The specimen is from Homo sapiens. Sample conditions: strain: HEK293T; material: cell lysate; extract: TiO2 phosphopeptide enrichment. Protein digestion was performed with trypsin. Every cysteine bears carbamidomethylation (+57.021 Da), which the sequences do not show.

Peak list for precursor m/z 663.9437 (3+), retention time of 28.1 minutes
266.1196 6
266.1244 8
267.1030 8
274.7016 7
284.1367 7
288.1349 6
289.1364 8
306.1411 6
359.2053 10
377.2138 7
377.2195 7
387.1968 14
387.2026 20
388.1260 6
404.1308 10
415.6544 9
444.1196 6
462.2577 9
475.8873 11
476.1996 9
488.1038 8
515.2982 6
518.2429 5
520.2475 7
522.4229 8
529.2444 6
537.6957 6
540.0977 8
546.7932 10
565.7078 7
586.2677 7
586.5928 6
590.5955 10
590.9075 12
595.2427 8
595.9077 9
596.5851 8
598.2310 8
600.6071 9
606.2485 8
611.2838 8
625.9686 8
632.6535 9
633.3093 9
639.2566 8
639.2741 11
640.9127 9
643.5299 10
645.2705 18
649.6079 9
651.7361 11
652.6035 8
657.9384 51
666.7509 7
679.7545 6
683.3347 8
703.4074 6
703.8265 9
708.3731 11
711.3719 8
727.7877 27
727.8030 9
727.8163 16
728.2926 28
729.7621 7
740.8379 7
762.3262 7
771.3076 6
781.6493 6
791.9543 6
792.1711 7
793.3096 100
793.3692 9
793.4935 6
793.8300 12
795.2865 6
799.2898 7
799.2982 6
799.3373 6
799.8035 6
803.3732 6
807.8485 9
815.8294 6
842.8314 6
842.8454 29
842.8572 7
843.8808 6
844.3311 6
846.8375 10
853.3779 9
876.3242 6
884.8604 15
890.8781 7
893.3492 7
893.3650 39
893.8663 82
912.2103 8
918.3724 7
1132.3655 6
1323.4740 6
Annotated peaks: [(284.1367, "y2"), (606.2485, "y9^2"), (727.7877, "y11^2"), (793.3096, "y12^2"), (842.8454, "y13^2"), (306.1411, "b3"), (893.3650, "b8"), (266.1244, "y2-H2O"), (795.2865, "y6-NH3"), (1323.4740, "y10-NH3"), (884.8604, "y14-NH3^2"), (288.1349, "b3-H2O"), (387.2026, "b4-H2O"), (518.2429, "b5-H2O"), (762.3262, "b7-NH3"), (657.9384, "precursor-H2O^3"), (728.2926, "y11^2 13C")]
Call: GFTVMNENERY[Phospho]DAVQH [90%]
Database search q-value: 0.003
Protein match: Choline-phosphate cytidylyltransferase A (PCYT1A, P49585)
Cleavage: one end was not made by the enzyme
Residues the ladder does not order: G1-T3, N6-E7, E9-V14, Q15-H16